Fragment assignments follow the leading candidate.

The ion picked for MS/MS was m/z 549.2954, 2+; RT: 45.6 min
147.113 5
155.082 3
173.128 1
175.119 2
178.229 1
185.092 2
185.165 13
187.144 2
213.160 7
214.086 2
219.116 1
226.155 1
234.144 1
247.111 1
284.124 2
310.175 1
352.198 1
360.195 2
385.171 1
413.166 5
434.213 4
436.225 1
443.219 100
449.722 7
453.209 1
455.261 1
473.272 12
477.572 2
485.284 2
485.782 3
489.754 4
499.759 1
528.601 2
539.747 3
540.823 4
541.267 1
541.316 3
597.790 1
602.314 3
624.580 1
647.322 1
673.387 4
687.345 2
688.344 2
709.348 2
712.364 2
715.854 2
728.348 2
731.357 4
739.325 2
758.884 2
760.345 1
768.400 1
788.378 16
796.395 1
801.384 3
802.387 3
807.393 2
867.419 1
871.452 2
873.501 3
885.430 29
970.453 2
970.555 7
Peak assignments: 147.11 y1+ +K, 473.27 y5+, 602.31 y6+ +E, 731.36 y7+ +E, 788.38 y8+ +G, 885.43 y9+ +P, 443.22 y9++, 499.76 y10++ +L, 213.16 b2+ +VL, 455.26 y5-H2O+, 867.42 y9-H2O+, 434.21 y9-H2O++, 185.17 a2+, 155.08 int PG, 284.12 int PGE, 385.17 int EPGT, 413.17 int PGEE
Peptide call: VLPGEEPGTAK
Probability correct: 99%
Mods: none
Calculated monoisotopic mass: 1096.5764 Da
Precursor mass error: -0.2 ppm
Backbone bonds with an ion: 7 of 10
Taxon: Mus musculus
Measured neutral mass: 1096.576 Da
Order not shown by the fragments: P7-A10

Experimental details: The sample derives from Mus musculus. Conditions of this sample: strain: TSGFP trophoblast stem cell line; material: trophoblast stem cells; genotype: Tbl1x-3xFlag overexpression; treatment: PD0325901; dose: 3 µM; extract: anti-FLAG co-immunoprecipitation of nuclear extract, on-bead digest; method: Orbitrap Fusion Lumos. Peptides were produced with trypsin as the protease. Frag. method: HCD.